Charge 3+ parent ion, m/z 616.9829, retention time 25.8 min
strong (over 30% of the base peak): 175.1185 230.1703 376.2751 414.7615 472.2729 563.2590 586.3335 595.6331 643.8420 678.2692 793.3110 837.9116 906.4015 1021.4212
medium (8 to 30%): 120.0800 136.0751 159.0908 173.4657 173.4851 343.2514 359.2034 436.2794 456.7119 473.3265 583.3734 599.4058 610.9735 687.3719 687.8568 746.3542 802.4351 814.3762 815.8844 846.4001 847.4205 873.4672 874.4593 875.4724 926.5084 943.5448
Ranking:
* (+229.16)-RLTLDDLDDSWDR	99%
Modifications: a TMT 6/10/11-plex tag on the N-terminus
Chemical formula: C76[13C]4H126N21[15N]O28
Calculated mass: 1847.9216 Da
Error: +2.8 ppm
Explained intensity: 56%
Protein: MPN domain-containing protein (CHLRE_01g016050v5, A0A2K3E5Q8)
Position in protein: 1466-1478
Species: Chlamydomonas reinhardtii
Fragment assignments:
159.0908,imm. W
175.1185,y1
230.1703,cleaved tag
414.7615,b5++
472.2729,b6++
563.2590,y4
583.3734,b3-NH3
586.3335,b8++
610.9735,parent-H2O+++
643.8420,b9++
687.3719,b10++
793.3110,y6
837.9116,b12++
906.4015,y7
926.5084,b6-NH3
943.5448,b6
1021.4212,y8

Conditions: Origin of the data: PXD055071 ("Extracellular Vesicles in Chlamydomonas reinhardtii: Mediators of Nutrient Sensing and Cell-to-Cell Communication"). Species sampled: Chlamydomonas reinhardtii. Conditions of this sample: material: extracellular vesicles from culture medium. Protease used: trypsin. For these measurements the instrument was Orbitrap Fusion and fragmentation was done by HCD.